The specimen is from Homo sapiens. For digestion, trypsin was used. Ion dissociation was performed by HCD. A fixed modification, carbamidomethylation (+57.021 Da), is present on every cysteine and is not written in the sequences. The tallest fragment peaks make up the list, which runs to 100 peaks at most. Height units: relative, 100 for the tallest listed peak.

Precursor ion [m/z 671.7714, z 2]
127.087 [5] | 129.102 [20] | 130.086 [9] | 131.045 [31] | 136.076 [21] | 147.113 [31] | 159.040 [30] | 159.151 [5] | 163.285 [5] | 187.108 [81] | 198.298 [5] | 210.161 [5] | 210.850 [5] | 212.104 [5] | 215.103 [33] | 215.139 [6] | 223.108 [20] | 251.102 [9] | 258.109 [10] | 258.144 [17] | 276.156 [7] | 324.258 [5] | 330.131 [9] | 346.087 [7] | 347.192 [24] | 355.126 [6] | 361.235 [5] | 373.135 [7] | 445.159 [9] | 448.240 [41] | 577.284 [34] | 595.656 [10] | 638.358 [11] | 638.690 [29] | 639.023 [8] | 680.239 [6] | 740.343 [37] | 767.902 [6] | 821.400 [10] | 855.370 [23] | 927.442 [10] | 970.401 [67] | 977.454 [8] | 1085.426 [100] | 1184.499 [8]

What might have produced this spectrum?
(carb)-DVDDDYETAEK
P(correct): 99%

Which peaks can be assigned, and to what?
y1-H2O = 129.10, y1-NH3 = 130.09, a1 = 131.05, immonium Y = 136.08, y1 = 147.11, b1 = 159.04, internal VD-CO = 187.11, internal VD = 215.10, b2 = 258.11, y2-H2O = 258.14, y2 = 276.16, internal VDD = 330.13, internal DDD = 346.09, y3 = 347.19, b3-H2O = 355.13, b3 = 373.14, internal VDDD = 445.16, y4 = 448.24, y5 = 577.28, y6 = 740.34, y7 = 855.37, y8 = 970.40, y9 = 1085.43, y10 = 1184.50

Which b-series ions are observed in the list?
b1, b2 and b3.

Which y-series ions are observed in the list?
y1, y2, y3, y4, y5, y6, y7, y8, y9 and y10.

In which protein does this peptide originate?
AT-rich interactive domain-containing protein 4A (ARID4A, P29374), residues 502 to 512.

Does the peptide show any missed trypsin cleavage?
There are none.